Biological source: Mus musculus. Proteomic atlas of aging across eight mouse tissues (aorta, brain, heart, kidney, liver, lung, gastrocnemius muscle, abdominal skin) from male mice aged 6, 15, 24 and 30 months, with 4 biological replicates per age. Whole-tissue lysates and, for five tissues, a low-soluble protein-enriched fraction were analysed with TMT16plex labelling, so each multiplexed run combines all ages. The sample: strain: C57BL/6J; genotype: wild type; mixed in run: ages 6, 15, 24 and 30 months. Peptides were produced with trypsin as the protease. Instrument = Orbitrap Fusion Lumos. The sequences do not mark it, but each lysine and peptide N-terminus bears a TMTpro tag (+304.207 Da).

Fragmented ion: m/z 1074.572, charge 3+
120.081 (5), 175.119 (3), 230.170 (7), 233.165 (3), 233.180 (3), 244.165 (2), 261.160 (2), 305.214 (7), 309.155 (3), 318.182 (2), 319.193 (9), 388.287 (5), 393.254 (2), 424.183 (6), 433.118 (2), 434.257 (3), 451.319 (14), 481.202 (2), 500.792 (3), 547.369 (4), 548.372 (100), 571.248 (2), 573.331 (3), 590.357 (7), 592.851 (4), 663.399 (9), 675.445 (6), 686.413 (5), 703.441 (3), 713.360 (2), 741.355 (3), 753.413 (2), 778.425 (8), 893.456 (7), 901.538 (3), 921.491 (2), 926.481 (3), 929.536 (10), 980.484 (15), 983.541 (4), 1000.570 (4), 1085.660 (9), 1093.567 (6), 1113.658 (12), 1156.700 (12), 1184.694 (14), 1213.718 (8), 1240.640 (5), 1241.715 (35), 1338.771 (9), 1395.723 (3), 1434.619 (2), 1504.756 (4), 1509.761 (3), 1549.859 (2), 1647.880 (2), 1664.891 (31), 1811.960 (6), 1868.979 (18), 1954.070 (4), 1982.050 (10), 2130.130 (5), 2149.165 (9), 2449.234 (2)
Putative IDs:
1) ERIPEALAGPPNDFGLFLSDDDPK (0.99)
Mods: only the fixed ones
Chemical formula: C133[13C]14H227N31[15N]4O45
Monoisotopic mass: 3220.6901 Da
Share of listed intensity explained: 84%
Bond coverage: 21 of 23
Precursor neutral mass: 3220.694 Da
Residues whose order the peaks leave open: P4-E5, P11-N12
Marked peaks: 548.37 is y2, 1241.72 is b9, 1664.89 is b13, 1868.98 is b15, 980.48 is y6, 1184.69 is b8, 451.32 is y1, 1113.66 is b7, 1156.70 is a8, 1982.05 is b16, 929.54 is b5, 1338.77 is b10, 663.40 is y3, 1085.66 is a7, 1213.72 is a9, 778.43 is y4, 590.36 is b2, 893.46 is y5, 305.21 is tag ion, 424.18 is internal-PPND, 1093.57 is y7, 675.45 is a3, 1811.96 is b14, 120.08 is immonium F, 686.41 is b3-NH3, 1240.64 is y8, 1954.07 is a16, 1000.57 is b6, 983.54 is b6-NH3, 592.85 is b8++, 500.79 is b6++, 703.44 is b3, 434.26 is b1, 901.54 is a5, 309.16 is internal-PPN, 233.17 is internal-LF-CO, 926.48 is b15-NH3++, 573.33 is b2-NH3, 571.25 is internal-PPNDF, 433.12 is internal-SDDD, 318.18 is internal-FGL, 1549.86 is b12, 261.16 is internal-LF